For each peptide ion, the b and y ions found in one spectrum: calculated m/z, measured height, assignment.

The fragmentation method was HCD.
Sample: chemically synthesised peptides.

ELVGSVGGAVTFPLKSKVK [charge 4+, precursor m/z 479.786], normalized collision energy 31
(1047.656, 14) y9
(946.608, 11) y8
(799.540, 61) y7
(787.967, 4) y16++
(770.404, 3) b9
(759.456, 3) y15++
(715.940, 7) y14++
(702.487, 4) y6
(699.367, 5) b8
(666.406, 100) y13++
(637.895, 31) y12++
(609.384, 26) y11++
(589.403, 7) y5
(585.324, 5) b6
(573.866, 92) y10++
(524.332, 92) y9++
(486.256, 21) b5
(477.629, 5) y14+++
(473.808, 33) y8++
(425.599, 3) y12+++
(406.592, 4) y11+++
(400.274, 69) y7++
(399.224, 6) b4
(382.913, 7) y10+++
(342.202, 6) b3
(246.181, 7) y2
(243.134, 22) b2
(147.113, 33) y1

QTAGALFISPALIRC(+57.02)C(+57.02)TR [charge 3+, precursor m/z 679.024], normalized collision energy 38
(1146.587, 7) y9
(954.003, 8) y17++
(903.479, 63) y16++
(889.478, 29) b9
(867.961, 43) y15++
(839.450, 18) y14++
(803.931, 48) y13++
(747.389, 100) y12++
(720.422, 7) b14++
(673.855, 58) y11++
(617.313, 33) y10++
(596.228, 8) y4
(573.797, 26) y9++
(525.271, 9) y8++
(301.151, 7) b3
(276.167, 55) y2
(230.114, 11) b2
(175.119, 75) y1

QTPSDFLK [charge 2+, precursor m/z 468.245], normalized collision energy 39
(807.425, 3) y7
(789.378, 1) b7
(706.377, 100) y6
(609.324, 94) y5
(522.292, 30) y4
(407.265, 58) y3
(353.692, 53) y6++
(260.197, 55) y2
(230.114, 18) b2
(147.113, 95) y1

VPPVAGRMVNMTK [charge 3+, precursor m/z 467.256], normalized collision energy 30
(1106.581, 3) y10
(1007.513, 8) y9
(936.475, 1) y8
(650.847, 13) y12++
(602.320, 100) y11++
(553.794, 10) y10++
(504.260, 9) y9++
(493.244, 1) y4
(379.201, 1) y3
(248.160, 6) y2
(197.128, 14) b2
(147.113, 7) y1

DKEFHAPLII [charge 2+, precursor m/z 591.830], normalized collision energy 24
(1051.557, 10) b9
(938.473, 21) b8
(825.389, 1) b7
(810.487, 2) y7
(728.336, 11) b6
(663.419, 2) y6
(657.299, 6) b5
(534.316, 4) y9++
(526.360, 5) y5
(526.282, 100) b9++
(520.240, 2) b4
(469.740, 35) b8++
(455.323, 8) y4
(413.198, 1) b7++
(373.172, 2) b3
(364.672, 1) b6++
(358.270, 1) y3
(245.186, 15) y2
(244.129, 2) b2
(132.102, 8) y1

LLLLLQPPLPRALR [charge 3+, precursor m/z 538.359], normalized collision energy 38
(919.584, 28) y8
(822.531, 15) y7
(693.951, 49) y12++
(637.409, 38) y11++
(580.867, 49) y10++
(524.325, 39) y9++
(460.295, 97) y8++
(411.769, 12) y7++
(340.259, 31) b3
(227.175, 100) b2
(175.119, 35) y1

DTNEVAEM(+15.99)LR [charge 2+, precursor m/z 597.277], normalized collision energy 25
(1019.435, 1) b9
(977.472, 9) y8
(906.351, 1) b8
(863.429, 13) y7
(759.316, 1) b7
(734.387, 51) y6
(635.318, 100) y5
(630.273, 3) b6
(564.281, 25) y4
(559.236, 13) b5
(539.763, 2) y9++
(489.240, 10) y8++
(460.167, 41) b4
(435.238, 9) y3
(367.697, 1) y6++
(331.125, 9) b3
(318.163, 1) y5++
(288.203, 6) y2
(217.082, 11) b2
(175.119, 7) y1

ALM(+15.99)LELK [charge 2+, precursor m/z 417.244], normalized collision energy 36
(762.443, 5) y6
(649.359, 41) y5
(502.324, 46) y4
(389.239, 23) y3
(332.164, 11) b3
(260.197, 100) y2
(185.128, 42) b2
(147.113, 73) y1

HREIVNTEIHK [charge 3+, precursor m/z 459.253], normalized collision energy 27
(1092.580, 35) b9
(979.496, 26) b8
(850.453, 5) b7
(840.457, 10) y7
(749.405, 20) b6
(741.389, 91) y6
(635.362, 44) b5
(627.346, 62) y5
(619.846, 13) y10++
(615.323, 50) b10++
(546.793, 21) b9++
(536.294, 70) b4
(526.298, 29) y4
(490.251, 69) b8++
(425.730, 27) b7++
(423.210, 20) b3
(420.732, 4) y7++
(397.256, 27) y3
(375.206, 87) b6++
(371.198, 19) y6++
(318.185, 100) b5++
(314.177, 12) y5++
(294.167, 4) b2
(284.172, 33) y2
(268.651, 67) b4++
(212.109, 27) b3++
(147.587, 4) b2++
(147.113, 47) y1

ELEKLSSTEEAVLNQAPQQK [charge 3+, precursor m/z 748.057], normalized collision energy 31
(1316.658, 6) b12
(1217.590, 22) b11
(1146.552, 6) b10
(1017.510, 6) b9
(926.505, 38) y8
(888.467, 5) b8
(813.421, 45) y7
(700.388, 7) b6
(699.378, 12) y6
(613.356, 5) b5
(609.298, 21) b11++
(573.780, 18) b10++
(571.320, 35) y5
(509.259, 5) b9++
(500.283, 100) y4
(275.171, 6) y2
(243.134, 6) b2
(147.113, 15) y1

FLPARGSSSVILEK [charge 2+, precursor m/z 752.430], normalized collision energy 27
(1357.747, 70) b13
(1243.700, 22) y12
(1228.705, 73) b12
(1115.621, 92) b11
(1002.537, 87) b10
(919.509, 7) y9
(903.468, 7) b9
(679.377, 9) b13++
(622.354, 100) y12++
(614.856, 16) b12++
(558.314, 43) b11++
(502.324, 24) y4
(501.772, 37) b10++
(389.239, 73) y3
(276.155, 58) y2
(261.160, 21) b2
(147.113, 49) y1